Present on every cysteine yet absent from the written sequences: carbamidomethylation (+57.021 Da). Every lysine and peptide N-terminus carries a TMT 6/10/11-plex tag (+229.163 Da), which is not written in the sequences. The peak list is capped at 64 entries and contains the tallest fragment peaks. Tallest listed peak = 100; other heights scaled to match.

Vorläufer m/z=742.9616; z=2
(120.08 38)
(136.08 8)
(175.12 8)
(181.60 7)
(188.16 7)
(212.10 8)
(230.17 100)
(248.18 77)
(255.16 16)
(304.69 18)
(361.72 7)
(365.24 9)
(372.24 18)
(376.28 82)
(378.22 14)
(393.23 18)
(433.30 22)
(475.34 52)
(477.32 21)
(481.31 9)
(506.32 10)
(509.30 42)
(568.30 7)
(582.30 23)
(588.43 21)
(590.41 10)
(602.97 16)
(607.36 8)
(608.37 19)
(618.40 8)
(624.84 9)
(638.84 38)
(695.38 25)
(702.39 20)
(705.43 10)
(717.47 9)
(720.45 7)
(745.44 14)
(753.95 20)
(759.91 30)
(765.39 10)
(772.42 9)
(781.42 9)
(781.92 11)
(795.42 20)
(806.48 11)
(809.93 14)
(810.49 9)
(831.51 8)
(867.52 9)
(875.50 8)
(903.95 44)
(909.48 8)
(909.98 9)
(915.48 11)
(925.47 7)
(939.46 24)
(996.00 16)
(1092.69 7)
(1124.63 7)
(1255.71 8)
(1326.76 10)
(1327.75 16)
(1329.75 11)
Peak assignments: y1 +K = 376.28 | y3 +IE = 618.40 | y7 = 1092.69 | b1 +Y = 393.23 | b2 +I = 506.32 | b3 +T = 607.36 | b4 +L = 720.45 | b5 +F = 867.52 | a1 = 365.24 | immonium F = 120.08 | immonium Y = 136.08 | tag ion = 230.17
First choice: YITLFIEK (high)
Modified residues: only the fixed ones | Chemical formula: C67[13C]8H119N11[15N]2O17 | Calculated monoisotopic mass: 1483.9056 Da | Cleavages seen: 6 of 7 | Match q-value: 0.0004 | Source protein: STAM-binding protein (Stambp, Q8R424) | Residues: 66-73 | Species: Rattus norvegicus | Neutral mass: 1483.909 Da | Residues whose order the peaks leave open: I6-E7

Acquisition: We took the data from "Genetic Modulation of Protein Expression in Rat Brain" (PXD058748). The sample analysed here came from Rattus norvegicus. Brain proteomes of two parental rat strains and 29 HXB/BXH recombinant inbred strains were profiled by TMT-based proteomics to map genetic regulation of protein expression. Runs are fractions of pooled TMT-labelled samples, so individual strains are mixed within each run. Recorded for this sample: material: whole brain. The protease used was trypsin. Mass spectrometer Orbitrap Fusion, fragmentation HCD.